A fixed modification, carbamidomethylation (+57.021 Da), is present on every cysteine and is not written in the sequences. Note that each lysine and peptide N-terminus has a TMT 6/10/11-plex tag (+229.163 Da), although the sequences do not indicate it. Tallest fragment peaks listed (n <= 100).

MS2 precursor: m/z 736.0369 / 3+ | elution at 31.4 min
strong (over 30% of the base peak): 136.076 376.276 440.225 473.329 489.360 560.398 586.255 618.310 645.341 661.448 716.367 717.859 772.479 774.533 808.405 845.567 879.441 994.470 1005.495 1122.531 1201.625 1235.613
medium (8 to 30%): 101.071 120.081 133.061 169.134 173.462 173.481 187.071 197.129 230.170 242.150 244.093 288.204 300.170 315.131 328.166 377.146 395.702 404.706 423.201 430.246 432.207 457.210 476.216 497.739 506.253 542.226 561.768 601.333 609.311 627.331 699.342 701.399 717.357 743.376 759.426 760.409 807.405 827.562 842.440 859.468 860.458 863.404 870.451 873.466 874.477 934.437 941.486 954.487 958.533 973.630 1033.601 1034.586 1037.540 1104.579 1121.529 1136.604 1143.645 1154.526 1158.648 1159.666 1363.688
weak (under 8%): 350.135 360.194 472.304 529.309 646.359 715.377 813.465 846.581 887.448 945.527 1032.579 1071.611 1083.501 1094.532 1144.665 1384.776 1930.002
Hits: {"IEEDM[Oxidation]AAPVYVYYELR": "99%"}
Chemical formula: C98[13C]4H153N20[15N]O31S
Calculated monoisotopic mass: 2205.0867 Da
Mass error: +1.0 ppm
Bonds covered: 10 of 15
Protein: ALA-interacting subunit (CHLRE_06g278300v5, A0A2K3DPF9)
Position in protein: 112-127
Neutral mass: 2205.089 Da
Peak identities: 288.204 = y(2), 743.376 = y(5), 842.440 = y(6), 1104.579 = y(8), 1201.625 = y(9), 472.304 = b(2), 601.333 = b(3), 716.367 = b(4), 863.404 = b(5), 934.437 = b(6), 1005.495 = b(7), 941.486 = b(7)-CH4SO, 136.076 = immonium Y, 230.170 = cleaved tag
Probable co-eluting peptide: AEGGTYADQLQALTAIK [z=3] - 376.276 = y(1), 489.360 = y(2), 560.398 = y(3), 645.341 = b(5), 661.448 = y(4), 774.533 = y(5), 808.405 = b(6), 845.567 = y(6), 879.441 = b(7), 973.630 = y(7), 994.470 = b(8), 1122.531 = b(9), 1235.613 = b(10)

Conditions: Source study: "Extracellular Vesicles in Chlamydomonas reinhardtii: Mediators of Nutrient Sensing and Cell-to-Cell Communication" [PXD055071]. Sample origin: Chlamydomonas reinhardtii. Sample details: material: extracellular vesicles from culture medium. Proteolysis: trypsin. Data were collected with HCD fragmentation on Orbitrap Fusion.